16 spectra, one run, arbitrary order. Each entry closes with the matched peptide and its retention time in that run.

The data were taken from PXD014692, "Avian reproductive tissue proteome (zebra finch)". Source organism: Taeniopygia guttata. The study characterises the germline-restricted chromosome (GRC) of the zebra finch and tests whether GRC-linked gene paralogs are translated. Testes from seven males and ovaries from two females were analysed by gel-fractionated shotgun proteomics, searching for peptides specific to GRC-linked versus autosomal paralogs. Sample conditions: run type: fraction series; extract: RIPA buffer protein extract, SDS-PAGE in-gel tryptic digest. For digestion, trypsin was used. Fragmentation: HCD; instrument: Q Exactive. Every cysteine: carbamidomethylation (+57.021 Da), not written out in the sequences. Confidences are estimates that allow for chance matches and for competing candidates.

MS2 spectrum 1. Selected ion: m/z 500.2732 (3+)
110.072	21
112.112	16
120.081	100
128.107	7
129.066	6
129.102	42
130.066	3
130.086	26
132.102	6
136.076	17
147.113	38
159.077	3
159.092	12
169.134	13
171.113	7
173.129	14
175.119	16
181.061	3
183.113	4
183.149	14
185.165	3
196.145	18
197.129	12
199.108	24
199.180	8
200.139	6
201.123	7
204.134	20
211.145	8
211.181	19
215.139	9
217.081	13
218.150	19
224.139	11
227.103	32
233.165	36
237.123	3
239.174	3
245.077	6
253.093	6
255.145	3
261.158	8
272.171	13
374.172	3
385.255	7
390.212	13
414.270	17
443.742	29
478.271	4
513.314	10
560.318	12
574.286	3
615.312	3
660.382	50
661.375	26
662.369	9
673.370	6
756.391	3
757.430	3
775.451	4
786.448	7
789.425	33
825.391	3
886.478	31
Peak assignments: 110.072 = immonium H; 120.081 = immonium F; 129.102 = y_1-H2O+; 130.086 = y_1-NH3+; 147.113 = y_1+; 200.139 = y_2-H2O+; 201.123 = y_2-NH3+; 218.150 = y_2+; 233.165 = a_2+; 261.158 = b_2+; 414.270 = y_4+; 673.370 = y_6+; 786.448 = y_7+
ID: LFTVDHLMQPVAK
Posterior probability: 99%
tR = 116.3 min

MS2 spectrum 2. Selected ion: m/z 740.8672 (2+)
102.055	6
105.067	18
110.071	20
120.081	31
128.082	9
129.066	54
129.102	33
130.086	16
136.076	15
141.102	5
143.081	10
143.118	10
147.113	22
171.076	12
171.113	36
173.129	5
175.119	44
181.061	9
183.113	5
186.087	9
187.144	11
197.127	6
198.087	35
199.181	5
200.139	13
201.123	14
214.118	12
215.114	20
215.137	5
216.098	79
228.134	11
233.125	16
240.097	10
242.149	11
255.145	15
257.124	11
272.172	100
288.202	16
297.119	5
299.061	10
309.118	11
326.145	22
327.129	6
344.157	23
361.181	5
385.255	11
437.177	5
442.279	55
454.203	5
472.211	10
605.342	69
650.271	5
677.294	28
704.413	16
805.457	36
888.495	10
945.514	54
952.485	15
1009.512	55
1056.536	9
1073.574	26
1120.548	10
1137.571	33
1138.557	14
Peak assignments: 129.066 = b_2+; 136.076 = immonium Y; 143.118 = int(GL-CO); 171.113 = int(GL); 173.129 = int(TV-CO); 175.119 = y_1+; 183.113 = int(TV-H2O); 186.087 = int(QG); 198.087 = b_3-H2O+; 201.123 = int(TV); 216.098 = b_3+; 255.145 = y_2-NH3+; 257.124 = int(QQ); 272.172 = y_2+; 326.145 = b_4-H2O+; 327.129 = b_4-NH3+; 344.157 = b_4+; 385.255 = y_3+; 442.279 = y_4+; 454.203 = b_5-H2O+; 472.211 = b_5+; 605.342 = y_5+; 704.413 = y_6+; 805.457 = y_7+; 888.495 = y_8-CH4SO+; 945.514 = y_9-CH4SO+; 952.485 = y_8+; 1009.512 = y_9+; 1073.574 = y_10-CH4SO+; 1120.548 = y_10-NH3+; 1137.571 = y_10+
ID: GASQQGM(+15.99)TVYGLPR
Posterior probability: 99%
tR = 83.1 min

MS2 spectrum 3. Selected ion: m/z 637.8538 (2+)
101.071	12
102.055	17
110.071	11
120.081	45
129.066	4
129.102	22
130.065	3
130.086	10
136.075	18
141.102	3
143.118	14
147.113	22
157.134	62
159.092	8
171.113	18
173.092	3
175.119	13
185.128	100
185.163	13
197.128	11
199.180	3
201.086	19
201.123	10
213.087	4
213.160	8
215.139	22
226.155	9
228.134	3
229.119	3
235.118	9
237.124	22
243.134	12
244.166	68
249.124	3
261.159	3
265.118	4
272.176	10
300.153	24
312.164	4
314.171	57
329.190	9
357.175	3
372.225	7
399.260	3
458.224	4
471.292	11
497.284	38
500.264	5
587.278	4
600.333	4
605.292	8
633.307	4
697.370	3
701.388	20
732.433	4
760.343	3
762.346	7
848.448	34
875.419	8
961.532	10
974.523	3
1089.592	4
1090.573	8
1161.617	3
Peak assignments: 101.071 = int(AG-CO); 102.055 = immonium E; 120.081 = immonium F; 129.066 = int(AG); 129.102 = y_1-H2O+; 130.086 = y_1-NH3+; 147.113 = y_1+; 157.134 = a_2+; 173.092 = int(AE-CO); 185.128 = b_2+; 197.128 = int(VP); 201.086 = int(AE); 215.139 = int(EI-CO); 226.155 = y_2-H2O+; 228.134 = int(AGV); 243.134 = int(EI); 244.166 = y_2+; 249.124 = int(FT); 261.159 = int(IF); 314.171 = b_3+; 357.175 = int(EAGV); 471.292 = y_5+; 600.333 = y_6+; 701.388 = y_7+; 848.448 = y_8+; 961.532 = y_9+; 1090.573 = y_10+; 1161.617 = y_11+
ID: LAEIFTEAGVPK
Posterior probability: 99%
tR = 115.9 min

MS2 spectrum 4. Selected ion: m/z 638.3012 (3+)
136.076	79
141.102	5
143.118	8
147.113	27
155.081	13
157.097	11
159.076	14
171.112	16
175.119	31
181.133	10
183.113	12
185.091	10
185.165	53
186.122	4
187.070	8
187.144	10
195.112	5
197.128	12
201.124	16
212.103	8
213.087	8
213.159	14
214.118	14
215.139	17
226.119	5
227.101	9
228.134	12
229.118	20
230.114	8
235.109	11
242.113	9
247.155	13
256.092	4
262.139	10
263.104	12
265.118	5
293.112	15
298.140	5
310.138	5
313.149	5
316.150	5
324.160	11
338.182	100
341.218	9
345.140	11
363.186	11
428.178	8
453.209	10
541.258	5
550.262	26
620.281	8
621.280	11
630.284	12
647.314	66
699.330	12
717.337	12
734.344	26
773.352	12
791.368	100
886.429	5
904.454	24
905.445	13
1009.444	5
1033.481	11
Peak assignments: 136.076 = immonium Y; 143.118 = int(IG-CO); 157.097 = int(SP-CO); 159.076 = int(SA); 171.112 = int(IG); 175.119 = y_1+; 185.091 = int(SP); 195.112 = int(PP); 201.124 = a_2+; 212.103 = int(SAA-H2O); 213.087 = int(PD); 229.118 = b_2+; 230.114 = int(SAA); 235.109 = int(AY); 242.113 = int(GSP); 265.118 = int(YE-CO); 293.112 = int(YE); 298.140 = b_3-H2O+; 310.138 = int(PPD); 316.150 = b_3+; 324.160 = y_5++; 338.182 = y_2+; 345.140 = int(DSAA); 453.209 = y_3+; 541.258 = b_6-H2O+; 550.262 = y_4+; 630.284 = y_5-NH3+; 647.314 = y_5+; 699.330 = b_8-H2O+; 717.337 = b_8+; 734.344 = y_6+; 773.352 = y_7-H2O+; 791.368 = y_7+; 886.429 = y_8-H2O+; 904.454 = y_8+; 1009.444 = b_10+; 1033.481 = y_9+
ID: IDSAATSAYEIGSPPDYR
Posterior probability: 99%
tR = 93.2 min

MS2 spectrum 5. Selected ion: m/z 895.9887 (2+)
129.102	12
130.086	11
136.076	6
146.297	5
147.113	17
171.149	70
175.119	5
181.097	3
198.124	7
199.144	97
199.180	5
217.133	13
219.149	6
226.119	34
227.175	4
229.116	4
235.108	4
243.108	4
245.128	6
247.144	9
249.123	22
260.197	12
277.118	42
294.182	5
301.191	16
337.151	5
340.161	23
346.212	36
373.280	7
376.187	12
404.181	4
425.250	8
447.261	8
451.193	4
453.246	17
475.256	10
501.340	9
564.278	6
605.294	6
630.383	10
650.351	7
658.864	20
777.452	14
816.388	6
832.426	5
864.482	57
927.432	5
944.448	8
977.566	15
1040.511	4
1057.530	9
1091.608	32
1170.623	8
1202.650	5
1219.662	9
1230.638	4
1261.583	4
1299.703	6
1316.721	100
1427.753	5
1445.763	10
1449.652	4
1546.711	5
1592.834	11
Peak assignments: 129.102 = y_1-H2O+; 130.086 = y_1-NH3+; 147.113 = y_1+; 171.149 = a_2+; 198.124 = int(PQ-CO); 199.144 = b_2+; 199.180 = int(LL-CO); 219.149 = int(VF-CO); 226.119 = int(PQ); 227.175 = int(LL); 235.108 = int(SF); 243.108 = int(QN); 247.144 = int(VF); 249.123 = int(FE-CO); 260.197 = y_2+; 277.118 = int(FE); 340.161 = int(PQN); 346.212 = b_3+; 373.280 = y_3+; 376.187 = int(VFE); 447.261 = a_4+; 453.246 = int(PQNI); 475.256 = b_4+; 501.340 = y_4+; 630.383 = y_5+; 650.351 = y_11-NH3++; 658.864 = y_11++; 777.452 = y_6+; 864.482 = y_7+; 977.566 = y_8+; 1091.608 = y_9+; 1202.650 = y_10-NH3+; 1219.662 = y_10+; 1299.703 = y_11-NH3+; 1316.721 = y_11+; 1427.753 = y_12-H2O+; 1445.763 = y_12+; 1592.834 = y_13+
ID: VVFEPQNISFEQLLK
Posterior probability: 99%
tR = 187.3 min

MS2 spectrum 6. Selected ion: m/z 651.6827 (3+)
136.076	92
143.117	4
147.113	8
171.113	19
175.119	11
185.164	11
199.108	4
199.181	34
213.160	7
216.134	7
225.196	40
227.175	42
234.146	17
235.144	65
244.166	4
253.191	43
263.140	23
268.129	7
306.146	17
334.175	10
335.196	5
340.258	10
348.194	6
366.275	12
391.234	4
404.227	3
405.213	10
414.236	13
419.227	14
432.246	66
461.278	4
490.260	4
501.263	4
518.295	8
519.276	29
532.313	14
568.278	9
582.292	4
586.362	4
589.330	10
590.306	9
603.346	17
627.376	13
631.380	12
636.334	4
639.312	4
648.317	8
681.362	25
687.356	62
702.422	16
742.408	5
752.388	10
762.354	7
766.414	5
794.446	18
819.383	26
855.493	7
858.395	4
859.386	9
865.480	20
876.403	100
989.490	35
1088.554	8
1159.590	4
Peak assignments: 136.076 = immonium Y; 143.117 = int(VA-CO); 147.113 = y_1+; 171.113 = int(VA); 185.164 = int(VL-CO); 199.108 = int(PT); 199.181 = int(LL-CO); 213.160 = int(VL); 216.134 = y_2-H2O+; 227.175 = int(LL); 234.146 = y_2+; 235.144 = a_2+; 263.140 = b_2+; 306.146 = int(AAY); 334.175 = b_3+; 335.196 = y_3+; 348.194 = int(AYL); 405.213 = b_4+; 414.236 = y_4-H2O+; 419.227 = int(AAYL); 432.246 = y_4+; 461.278 = int(AYLL); 501.263 = y_5-H2O+; 519.276 = y_5+; 568.278 = b_5+; 648.317 = y_6+; 681.362 = b_6+; 762.354 = y_7+; 766.414 = y_15-NH3++; 794.446 = b_7+; 819.383 = y_8+; 858.395 = y_9-H2O+; 859.386 = y_9-NH3+; 865.480 = b_8+; 876.403 = y_9+; 989.490 = y_10+; 1088.554 = y_11+; 1159.590 = y_12+
ID: YVAAYLLAVLGGNESPTSK
Posterior probability: 99%
tR = 195.3 min

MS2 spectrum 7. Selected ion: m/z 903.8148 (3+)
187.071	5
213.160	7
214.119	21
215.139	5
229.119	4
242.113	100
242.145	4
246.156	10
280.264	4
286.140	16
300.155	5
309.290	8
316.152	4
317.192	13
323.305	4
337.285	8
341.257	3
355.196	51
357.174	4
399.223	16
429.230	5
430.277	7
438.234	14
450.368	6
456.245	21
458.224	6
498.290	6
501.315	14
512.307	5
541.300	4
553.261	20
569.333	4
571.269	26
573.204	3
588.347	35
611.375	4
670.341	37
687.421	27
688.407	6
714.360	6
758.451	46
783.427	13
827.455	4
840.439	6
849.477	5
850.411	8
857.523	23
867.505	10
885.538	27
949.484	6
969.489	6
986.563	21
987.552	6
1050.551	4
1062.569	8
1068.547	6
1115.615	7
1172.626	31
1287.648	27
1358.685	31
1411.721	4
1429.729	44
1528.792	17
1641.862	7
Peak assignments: 187.071 = int(GE); 213.160 = int(VL); 214.119 = a_3+; 215.139 = int(LT); 229.119 = int(EV); 242.113 = b_3+; 246.156 = y_2+; 286.140 = int(GEV); 300.155 = int(LGE); 316.152 = int(TDV); 317.192 = y_3+; 355.196 = b_4+; 357.174 = int(VAAD); 399.223 = int(VLGE); 430.277 = y_4+; 438.234 = b_5-H2O+; 456.245 = b_5+; 501.315 = y_5+; 553.261 = b_6-H2O+; 571.269 = b_6+; 588.347 = y_6+; 670.341 = b_7+; 687.421 = y_7+; 758.451 = y_8+; 783.427 = b_8+; 840.439 = b_9+; 857.523 = y_9+; 969.489 = b_10+; 986.563 = y_10+; 1050.551 = b_11-H2O+; 1068.547 = b_11+; 1115.615 = y_11+; 1172.626 = y_12+; 1287.648 = y_13+; 1358.685 = y_14+; 1411.721 = y_15-H2O+; 1429.729 = y_15+; 1528.792 = y_16+; 1641.862 = y_17+
ID: (+42.01)-AGALTDVLGEVLVAADGEEVAVSALAAR
Posterior probability: 99%
tR = 218.2 min

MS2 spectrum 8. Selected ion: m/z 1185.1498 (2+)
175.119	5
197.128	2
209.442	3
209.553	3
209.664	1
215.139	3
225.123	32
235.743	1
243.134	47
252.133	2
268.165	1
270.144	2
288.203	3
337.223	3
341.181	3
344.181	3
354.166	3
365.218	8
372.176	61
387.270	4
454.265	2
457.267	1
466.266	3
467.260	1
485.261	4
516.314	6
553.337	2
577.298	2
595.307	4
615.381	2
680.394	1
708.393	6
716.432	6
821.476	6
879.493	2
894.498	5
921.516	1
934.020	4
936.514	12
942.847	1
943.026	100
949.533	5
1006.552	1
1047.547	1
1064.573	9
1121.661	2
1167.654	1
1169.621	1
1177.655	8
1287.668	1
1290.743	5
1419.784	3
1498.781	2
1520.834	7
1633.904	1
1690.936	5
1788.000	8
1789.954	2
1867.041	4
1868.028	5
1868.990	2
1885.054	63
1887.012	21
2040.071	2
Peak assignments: 175.119 = y_1+; 215.139 = a_2+; 225.123 = b_2-H2O+; 243.134 = b_2+; 252.133 = int(PPG); 268.165 = int(PGL); 288.203 = y_2+; 344.181 = a_3+; 354.166 = b_3-H2O+; 365.218 = int(IPPG); 372.176 = b_3+; 387.270 = y_3+; 457.267 = a_4+; 466.266 = int(PPGLT); 485.261 = b_4+; 516.314 = y_4+; 595.307 = int(PPGLTE); 615.381 = y_5+; 716.432 = y_6+; 879.493 = y_7+; 894.498 = y_16++; 934.020 = y_17-H2O++; 936.514 = y_8+; 943.026 = y_17++; 1047.547 = y_9-NH3+; 1064.573 = y_9+; 1177.655 = y_10+; 1290.743 = y_11+; 1419.784 = y_12+; 1520.834 = y_13+; 1633.904 = y_14+; 1690.936 = y_15+; 1788.000 = y_16+; 1867.041 = y_17-H2O+; 1868.028 = y_17-NH3+; 1885.054 = y_17+
ID: (+42.01)-SIEIPPGLTELLQGYTVEVLR
Posterior probability: 99%
tR = 217.5 min

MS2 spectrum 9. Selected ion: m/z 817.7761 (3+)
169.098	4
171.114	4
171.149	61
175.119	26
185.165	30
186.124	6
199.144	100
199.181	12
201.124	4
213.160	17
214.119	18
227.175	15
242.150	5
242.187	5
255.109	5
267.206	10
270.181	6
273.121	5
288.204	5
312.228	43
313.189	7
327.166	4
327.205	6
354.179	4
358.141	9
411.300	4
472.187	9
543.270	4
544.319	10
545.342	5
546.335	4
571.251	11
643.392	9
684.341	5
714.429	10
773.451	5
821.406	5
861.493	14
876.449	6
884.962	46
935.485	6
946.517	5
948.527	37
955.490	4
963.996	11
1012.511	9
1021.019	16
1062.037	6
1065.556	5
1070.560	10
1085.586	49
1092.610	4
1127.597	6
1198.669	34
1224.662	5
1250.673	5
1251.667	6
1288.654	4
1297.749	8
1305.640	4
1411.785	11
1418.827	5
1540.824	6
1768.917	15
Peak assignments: 171.114 = int(AV); 171.149 = a_2+; 175.119 = y_1+; 185.165 = int(VI-CO); 186.124 = int(VN-CO); 199.144 = b_2+; 213.160 = int(VI); 214.119 = int(VN); 242.150 = int(QL); 255.109 = int(NGT-H2O); 273.121 = int(NGT); 288.204 = y_2+; 312.228 = b_3+; 327.205 = int(IVN); 358.141 = int(PME); 411.300 = b_4+; 472.187 = int(PMEN); 544.319 = y_4+; 571.251 = int(PMENV); 643.392 = y_5+; 684.341 = int(PMENVL); 714.429 = y_6+; 861.493 = y_7+; 876.449 = y_15-NH3++; 884.962 = y_15++; 935.485 = y_16++; 948.527 = y_8+; 955.490 = y_17-NH3++; 963.996 = y_17++; 1012.511 = y_18-NH3++; 1021.019 = y_18++; 1062.037 = y_19-NH3++; 1070.560 = y_19++; 1085.586 = y_9+; 1198.669 = y_10+; 1297.749 = y_11+; 1411.785 = y_12+; 1540.824 = y_13+; 1768.917 = y_15+
ID: VVIVNGTPMENVLHSFAVQQLR
Posterior probability: 99%
tR = 187.3 min

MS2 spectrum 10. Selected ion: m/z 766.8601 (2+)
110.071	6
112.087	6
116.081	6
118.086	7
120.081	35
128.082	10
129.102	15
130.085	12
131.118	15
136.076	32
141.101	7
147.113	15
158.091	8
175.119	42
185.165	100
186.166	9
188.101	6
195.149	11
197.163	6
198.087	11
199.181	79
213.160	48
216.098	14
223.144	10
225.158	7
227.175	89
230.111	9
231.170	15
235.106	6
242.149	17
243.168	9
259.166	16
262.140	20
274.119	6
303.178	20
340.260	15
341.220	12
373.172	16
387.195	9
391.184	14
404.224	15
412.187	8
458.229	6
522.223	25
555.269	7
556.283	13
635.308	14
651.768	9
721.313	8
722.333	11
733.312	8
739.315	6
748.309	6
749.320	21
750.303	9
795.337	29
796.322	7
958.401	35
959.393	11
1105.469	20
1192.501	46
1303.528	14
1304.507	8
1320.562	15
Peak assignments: 120.081 = immonium F; 129.102 = y_1-H2O+; 130.085 = y_1-NH3+; 136.076 = immonium Y; 147.113 = y_1+; 185.165 = a_2+; 186.166 = a_2+ M+1; 188.101 = int(QS-CO); 195.149 = b_2-H2O+; 198.087 = int(QS-H2O); 213.160 = b_2+; 216.098 = int(QS); 235.106 = int(SF); 242.149 = int(LQ); 262.140 = y_2+; 341.220 = b_3+; 373.172 = y_3-H2O+; 391.184 = y_3+; 522.223 = y_4+; 635.308 = y_5+; 795.337 = y_6+; 958.401 = y_7+; 1105.469 = y_8+; 1192.501 = y_9+; 1303.528 = y_10-NH3+; 1320.562 = y_10+
ID: VLQSFYCLMEDK
Posterior probability: 99%
tR = 153.7 min

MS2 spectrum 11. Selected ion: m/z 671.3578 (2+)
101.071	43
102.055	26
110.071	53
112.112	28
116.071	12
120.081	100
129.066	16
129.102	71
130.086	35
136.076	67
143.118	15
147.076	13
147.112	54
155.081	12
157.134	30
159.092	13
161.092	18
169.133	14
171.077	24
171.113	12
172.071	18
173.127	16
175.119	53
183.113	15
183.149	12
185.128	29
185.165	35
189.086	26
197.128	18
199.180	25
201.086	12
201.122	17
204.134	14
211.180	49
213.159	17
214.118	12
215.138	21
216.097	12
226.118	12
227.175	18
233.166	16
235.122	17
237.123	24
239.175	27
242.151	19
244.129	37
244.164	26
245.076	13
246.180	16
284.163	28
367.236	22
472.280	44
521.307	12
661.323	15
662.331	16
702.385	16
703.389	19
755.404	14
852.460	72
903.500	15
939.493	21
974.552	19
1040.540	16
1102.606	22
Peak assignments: 102.055 = immonium E; 129.102 = y_1-H2O+; 130.086 = y_1-NH3+; 147.112 = y_1+; 159.092 = immonium W; 161.092 = a_2+; 171.077 = b_2-H2O+; 189.086 = b_2+; 246.180 = y_2+; 284.163 = b_3-H2O+; 472.280 = y_4+; 755.404 = y_6+; 852.460 = y_7+; 939.493 = y_8+; 1040.540 = y_9+
ID: TSLTSPPWPEVK
Posterior probability: 99%
tR = 115.9 min

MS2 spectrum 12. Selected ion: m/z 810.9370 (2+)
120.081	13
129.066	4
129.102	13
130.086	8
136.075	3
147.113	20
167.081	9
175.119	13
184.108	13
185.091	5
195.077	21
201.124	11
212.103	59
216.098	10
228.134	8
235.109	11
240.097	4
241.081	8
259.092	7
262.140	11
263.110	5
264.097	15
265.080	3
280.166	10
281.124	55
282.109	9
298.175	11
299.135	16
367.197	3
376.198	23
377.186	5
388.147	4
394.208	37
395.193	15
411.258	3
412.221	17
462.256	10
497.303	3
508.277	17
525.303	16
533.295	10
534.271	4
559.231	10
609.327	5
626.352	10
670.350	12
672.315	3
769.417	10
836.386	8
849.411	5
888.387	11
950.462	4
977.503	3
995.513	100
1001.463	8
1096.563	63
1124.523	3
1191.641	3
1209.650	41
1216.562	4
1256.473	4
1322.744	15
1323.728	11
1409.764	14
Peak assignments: 129.102 = y_1-H2O+; 130.086 = y_1-NH3+; 147.113 = y_1+; 167.081 = int(PS-H2O); 184.108 = a_2+; 185.091 = int(PS); 195.077 = b_2-NH3+; 201.124 = int(SL); 212.103 = b_2+; 262.140 = y_2+; 280.166 = int(PSL-H2O); 281.124 = b_3-H2O+; 282.109 = b_3-NH3+; 298.175 = int(PSL); 299.135 = b_3+; 394.208 = b_4-H2O+; 395.193 = b_4-NH3+; 411.258 = int(PSLL); 412.221 = b_4+; 462.256 = y_4+; 508.277 = b_5-NH3+; 525.303 = b_5+; 533.295 = y_5+; 609.327 = b_6-NH3+; 626.352 = b_6+; 670.350 = y_6+; 769.417 = y_7+; 977.503 = y_9-H2O+; 995.513 = y_9+; 1096.563 = y_10+; 1191.641 = y_11-H2O+; 1209.650 = y_11+; 1322.744 = y_12+; 1409.764 = y_13+
ID: NPSLLTPEVHASLDK
Posterior probability: 99%
tR = 92.0 min

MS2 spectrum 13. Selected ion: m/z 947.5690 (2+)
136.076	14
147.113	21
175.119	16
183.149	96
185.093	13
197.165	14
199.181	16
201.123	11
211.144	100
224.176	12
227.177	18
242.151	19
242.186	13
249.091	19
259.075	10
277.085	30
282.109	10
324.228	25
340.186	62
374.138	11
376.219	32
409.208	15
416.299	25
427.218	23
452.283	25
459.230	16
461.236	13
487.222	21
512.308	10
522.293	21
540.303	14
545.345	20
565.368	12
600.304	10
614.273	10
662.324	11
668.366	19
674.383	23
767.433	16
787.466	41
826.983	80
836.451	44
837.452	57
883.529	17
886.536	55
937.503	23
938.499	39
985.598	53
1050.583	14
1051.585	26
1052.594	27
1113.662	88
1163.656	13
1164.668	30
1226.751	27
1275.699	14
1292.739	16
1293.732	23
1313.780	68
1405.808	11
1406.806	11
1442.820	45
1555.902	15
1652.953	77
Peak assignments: 147.113 = y_1+; 224.176 = b_2-H2O+; 242.186 = b_2+; 324.228 = int(LPL); 340.186 = int(PLE); 416.299 = y_3+; 427.218 = int(PLES); 540.303 = int(PLESI); 545.345 = y_4+; 668.366 = int(PLESIQ); 674.383 = y_5+; 787.466 = y_6+; 826.983 = y_14++; 883.529 = y_15++; 886.536 = y_7+; 985.598 = y_8+; 1113.662 = y_9+; 1226.751 = y_10+; 1313.780 = y_11+; 1442.820 = y_12+; 1555.902 = y_13+; 1652.953 = y_14+
ID: KLPLESIQVVLEELRK
Posterior probability: 99%
Probable second peptide in the scan: M(+15.99)EPLLQLLTPSYITQK, charge 2, m/z 946.01; its peaks: 277.085 = b_2+; 374.138 = b_3+; 376.219 = y_3+; 487.222 = b_4+; 600.304 = b_5+; 836.451 = y_7+; 937.503 = y_8+; 1050.583 = y_9+
tR = 187.5 min

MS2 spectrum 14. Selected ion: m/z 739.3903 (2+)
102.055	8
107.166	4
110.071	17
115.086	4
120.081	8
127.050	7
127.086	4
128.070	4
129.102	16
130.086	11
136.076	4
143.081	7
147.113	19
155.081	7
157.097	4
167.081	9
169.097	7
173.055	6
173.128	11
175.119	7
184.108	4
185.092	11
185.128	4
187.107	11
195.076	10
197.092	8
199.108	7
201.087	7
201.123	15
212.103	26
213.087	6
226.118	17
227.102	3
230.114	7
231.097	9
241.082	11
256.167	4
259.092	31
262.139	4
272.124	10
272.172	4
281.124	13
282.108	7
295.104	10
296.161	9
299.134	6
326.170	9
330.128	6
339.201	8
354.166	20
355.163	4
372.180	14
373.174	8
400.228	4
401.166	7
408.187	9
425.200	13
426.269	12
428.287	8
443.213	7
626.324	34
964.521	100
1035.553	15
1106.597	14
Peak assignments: 102.055 = a_1+; 115.086 = int(AA-CO); 143.081 = int(AA); 169.097 = int(AP); 175.119 = y_1+; 185.128 = int(LA); 199.108 = int(PE-CO); 226.118 = int(PQ); 227.102 = int(PE); 231.097 = a_2+; 241.082 = b_2-H2O+; 256.167 = int(LAA); 259.092 = b_2+; 272.172 = y_2+; 339.201 = int(PQL); 354.166 = b_3-H2O+; 355.163 = int(PEQ); 372.180 = b_3+; 400.228 = y_3+; 425.200 = b_4-H2O+; 443.213 = b_4+; 626.324 = y_5+; 964.521 = y_8+; 1035.553 = y_9+; 1106.597 = y_10+
ID: EELAAPQLPEQPR
Posterior probability: 90%
tR = 88.1 min

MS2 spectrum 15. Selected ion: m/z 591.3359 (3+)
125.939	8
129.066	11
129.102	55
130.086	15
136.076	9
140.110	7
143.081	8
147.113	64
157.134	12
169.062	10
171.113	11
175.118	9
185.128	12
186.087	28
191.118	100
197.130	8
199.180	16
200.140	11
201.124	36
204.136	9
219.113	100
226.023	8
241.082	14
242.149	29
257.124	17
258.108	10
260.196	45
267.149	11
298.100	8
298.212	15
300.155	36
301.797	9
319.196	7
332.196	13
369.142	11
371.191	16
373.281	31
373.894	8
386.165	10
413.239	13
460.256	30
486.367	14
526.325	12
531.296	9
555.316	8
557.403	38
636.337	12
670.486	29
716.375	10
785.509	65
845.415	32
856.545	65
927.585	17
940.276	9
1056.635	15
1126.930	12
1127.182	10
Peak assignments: 129.066 = int(AG); 129.102 = y_1-H2O+; 130.086 = y_1-NH3+; 143.081 = int(AA); 147.113 = y_1+; 157.134 = int(LA-CO); 185.128 = int(LA); 186.087 = int(GQ); 191.118 = a_2+; 219.113 = b_2+; 242.149 = int(LQ); 257.124 = int(QAG); 258.108 = int(QE); 260.196 = y_2+; 298.212 = int(LAI); 300.155 = int(ADL); 332.196 = b_3+; 371.191 = int(AADL); 373.281 = y_3+; 386.165 = int(AGQE); 413.239 = int(DLAI); 460.256 = b_4+; 486.367 = y_4+; 531.296 = b_5+; 557.403 = y_5+; 670.486 = y_6+; 716.375 = b_7+; 785.509 = y_7+; 845.415 = b_8+; 856.545 = y_8+; 927.585 = y_9+; 1056.635 = y_10+
ID: AFLQAGQEAADLAILLK
Posterior probability: 99%
tR = 196.0 min

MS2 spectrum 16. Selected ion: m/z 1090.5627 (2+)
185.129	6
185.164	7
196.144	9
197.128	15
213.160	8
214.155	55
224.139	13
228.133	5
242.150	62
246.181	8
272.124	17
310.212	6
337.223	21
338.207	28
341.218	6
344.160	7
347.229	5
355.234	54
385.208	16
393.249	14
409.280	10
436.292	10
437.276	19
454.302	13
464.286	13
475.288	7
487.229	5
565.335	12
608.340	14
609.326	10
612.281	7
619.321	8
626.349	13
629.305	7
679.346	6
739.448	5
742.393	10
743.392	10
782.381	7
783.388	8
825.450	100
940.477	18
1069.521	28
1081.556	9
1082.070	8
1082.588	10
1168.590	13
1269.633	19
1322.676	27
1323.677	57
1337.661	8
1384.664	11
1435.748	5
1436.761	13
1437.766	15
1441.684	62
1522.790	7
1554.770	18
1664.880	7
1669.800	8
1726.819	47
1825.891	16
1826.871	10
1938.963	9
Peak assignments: 185.164 = int(LV-CO); 213.160 = int(LV); 214.155 = a_2+; 224.139 = b_2-H2O+; 242.150 = b_2+; 246.181 = y_2+; 272.124 = int(VGD); 337.223 = b_3-H2O+; 338.207 = b_3-NH3+; 355.234 = b_3+; 385.208 = int(LVGD); 393.249 = y_3+; 436.292 = b_4-H2O+; 437.276 = b_4-NH3+; 454.302 = b_4+; 464.286 = y_4+; 565.335 = y_5+; 608.340 = b_6-H2O+; 609.326 = b_6-NH3+; 626.349 = b_6+; 679.346 = int(PYTAFV); 825.450 = y_7+; 940.477 = y_8+; 1069.521 = y_9+; 1081.556 = precursor-H2O++; 1168.590 = y_10+; 1269.633 = y_11+; 1337.661 = b_13-H2O+; 1384.664 = y_12+; 1441.684 = y_13+; 1554.770 = y_14+; 1669.800 = y_15+; 1726.819 = y_16+; 1825.891 = y_17+; 1938.963 = y_18+
ID: QILVGDIGDTVEDPYTAFVK
Posterior probability: 99%
tR = 184.6 min